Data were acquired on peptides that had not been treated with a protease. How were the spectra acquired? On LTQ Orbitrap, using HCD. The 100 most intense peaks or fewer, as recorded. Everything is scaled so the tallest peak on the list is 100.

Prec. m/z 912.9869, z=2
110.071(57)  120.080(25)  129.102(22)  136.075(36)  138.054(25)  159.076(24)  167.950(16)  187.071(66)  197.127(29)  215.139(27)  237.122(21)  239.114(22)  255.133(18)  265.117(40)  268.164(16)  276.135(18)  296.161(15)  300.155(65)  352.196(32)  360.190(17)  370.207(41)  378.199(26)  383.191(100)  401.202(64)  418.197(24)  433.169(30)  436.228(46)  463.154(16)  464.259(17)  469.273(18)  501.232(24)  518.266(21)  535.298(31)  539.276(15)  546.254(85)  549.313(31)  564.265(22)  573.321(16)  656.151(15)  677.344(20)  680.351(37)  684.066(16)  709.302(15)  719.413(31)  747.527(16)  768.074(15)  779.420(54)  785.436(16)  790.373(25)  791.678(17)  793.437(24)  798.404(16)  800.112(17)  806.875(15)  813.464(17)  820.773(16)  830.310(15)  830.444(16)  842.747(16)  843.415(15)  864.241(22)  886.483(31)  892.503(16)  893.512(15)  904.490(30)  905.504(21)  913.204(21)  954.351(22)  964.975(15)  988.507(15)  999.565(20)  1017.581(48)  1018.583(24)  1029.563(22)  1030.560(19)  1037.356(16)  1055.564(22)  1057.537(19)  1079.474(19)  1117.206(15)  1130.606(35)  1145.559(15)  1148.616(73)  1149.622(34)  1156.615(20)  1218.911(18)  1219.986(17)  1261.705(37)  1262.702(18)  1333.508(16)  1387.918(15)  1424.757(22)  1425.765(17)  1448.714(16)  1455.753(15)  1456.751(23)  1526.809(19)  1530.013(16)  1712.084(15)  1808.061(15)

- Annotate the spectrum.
  y(3) +HTL 370.207
y(4) +V 469.273
y(6) +HL 719.413
y(8) +AN 904.490
y(9) +L 1017.581
y(10) +M 1148.616
y(11) +L 1261.705
y(12) +Y 1424.757
b(2) +DA 187.071
b(3) +L 300.155
b(4) +T 401.202
b(5) +Y 564.265
b(6) +L 677.344
b(13) 1455.753
y(2)-H2O 215.139
y(3)-H2O 352.196
y(8)-H2O 886.483
y(9)-H2O 999.565
y(10)-H2O 1130.606
b(4)-H2O 383.191
b(5)-H2O 546.254
b(7)-H2O 790.373
a(2) 159.076
int. TY-CO 237.122
int. HT 239.114
int. TY 265.117
int. LTY-H2O 360.190
int. LTY 378.199
int. LANH 436.228
int. NHLV 464.259
H immonium 110.071
Y immonium 136.075
y(9) isotope 1018.583
y(10) isotope 1149.622
y(11) isotope 1262.702
y(12) isotope 1425.765
b(13) isotope 1456.751

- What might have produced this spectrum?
  DALTYLMLANHLVHTL
Reliability: confident, 99%

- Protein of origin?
  1,4-alpha-glucan-branching enzyme (GBE1, Q04446), residues 388 to 403.